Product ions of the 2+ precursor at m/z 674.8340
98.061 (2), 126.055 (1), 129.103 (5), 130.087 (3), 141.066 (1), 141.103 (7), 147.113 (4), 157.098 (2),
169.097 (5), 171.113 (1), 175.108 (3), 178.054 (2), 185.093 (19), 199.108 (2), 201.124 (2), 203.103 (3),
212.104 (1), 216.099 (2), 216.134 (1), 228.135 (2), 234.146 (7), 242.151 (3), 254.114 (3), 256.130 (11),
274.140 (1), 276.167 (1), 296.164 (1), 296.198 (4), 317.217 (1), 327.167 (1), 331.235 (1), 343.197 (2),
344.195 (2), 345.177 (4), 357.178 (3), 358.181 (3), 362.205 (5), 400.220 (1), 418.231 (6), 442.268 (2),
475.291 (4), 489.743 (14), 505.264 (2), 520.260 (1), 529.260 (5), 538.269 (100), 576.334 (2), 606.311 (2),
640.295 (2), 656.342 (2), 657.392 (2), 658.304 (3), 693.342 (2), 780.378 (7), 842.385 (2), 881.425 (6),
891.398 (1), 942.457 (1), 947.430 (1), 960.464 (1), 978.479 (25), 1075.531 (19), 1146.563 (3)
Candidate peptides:
1) TTAPPTSSTSPSSK (near certain, 99%)
Monoisotopic mass: 1347.6518 Da; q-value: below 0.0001; Source protein: dolichyl-phosphate beta-glucosyltransferase (FUG_LOCUS356201, A0A2H3FGP1); Protein positions: 149-162; Species: Gibberella zeae; Neutral mass: 1347.653 Da; Order taken from the database: P11-S12
Peak labels:
ion	m/z
y1	147.113
y2	234.146
y4	418.231
y5	505.264
y6	606.311
y7	693.342
y8	780.378
y9	881.425
y10	978.479
y10++	489.743
y11	1075.531
y11++	538.269
y12	1146.563
b2	203.103
b3	274.140
y1-H2O	129.103
y1-NH3	130.087
y2-H2O	216.134
y4-H2O	400.220
y10-H2O	960.464
y11-H2O++	529.260
b2-H2O	185.093
b3-H2O	256.130
a2	175.108
int. AP-CO	141.103
int. AP	169.097
int. PT-CO	171.113
int. PT	199.108
int. PPT	296.164

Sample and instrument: Species sampled: Fusarium graminearum. Conditions of this sample: extract: stress granule-enriched fraction. The enzyme used for digestion was trypsin. The peptides were measured on Q Exactive.